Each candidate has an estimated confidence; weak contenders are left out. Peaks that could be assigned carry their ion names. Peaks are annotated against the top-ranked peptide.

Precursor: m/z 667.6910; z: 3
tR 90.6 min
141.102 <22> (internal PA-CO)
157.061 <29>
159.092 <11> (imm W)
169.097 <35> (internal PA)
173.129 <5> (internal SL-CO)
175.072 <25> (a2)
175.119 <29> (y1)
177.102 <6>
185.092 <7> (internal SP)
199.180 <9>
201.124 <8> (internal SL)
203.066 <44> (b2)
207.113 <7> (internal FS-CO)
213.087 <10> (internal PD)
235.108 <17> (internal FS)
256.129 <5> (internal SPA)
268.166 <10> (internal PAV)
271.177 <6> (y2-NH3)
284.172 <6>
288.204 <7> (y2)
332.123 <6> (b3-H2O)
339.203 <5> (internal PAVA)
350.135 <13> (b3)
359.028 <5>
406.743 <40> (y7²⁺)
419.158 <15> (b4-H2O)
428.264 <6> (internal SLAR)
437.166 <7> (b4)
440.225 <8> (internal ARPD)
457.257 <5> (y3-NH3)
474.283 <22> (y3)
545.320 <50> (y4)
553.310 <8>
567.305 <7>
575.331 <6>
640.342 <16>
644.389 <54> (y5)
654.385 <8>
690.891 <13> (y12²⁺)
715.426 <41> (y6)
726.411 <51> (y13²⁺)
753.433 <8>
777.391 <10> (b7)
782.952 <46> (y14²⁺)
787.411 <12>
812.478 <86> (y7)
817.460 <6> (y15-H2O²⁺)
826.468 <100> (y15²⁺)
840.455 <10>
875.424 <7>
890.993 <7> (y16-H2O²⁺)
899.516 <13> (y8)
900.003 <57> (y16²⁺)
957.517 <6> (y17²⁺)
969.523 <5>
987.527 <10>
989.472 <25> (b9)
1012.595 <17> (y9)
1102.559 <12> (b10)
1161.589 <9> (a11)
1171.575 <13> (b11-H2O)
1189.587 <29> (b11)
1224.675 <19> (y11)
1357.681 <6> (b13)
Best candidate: SDFSLARPDLSPAVAWLR
Certainty: confident
Modified residues: none
Molecular formula: C91H141N25O26
Bonds covered: 16 of 17
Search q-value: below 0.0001
Protein: Uracil phosphoribosyltransferase (MXAN_0123, Q1DG17)
Stretches of unproven order: P8-D9

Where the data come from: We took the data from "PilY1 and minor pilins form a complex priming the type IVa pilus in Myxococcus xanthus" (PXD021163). The sample under study is from Myxococcus xanthus DK 1622. Experimental condition: strain: DK1622 derivative. Digested with trypsin. The experiment used Q Exactive as its mass spectrometer.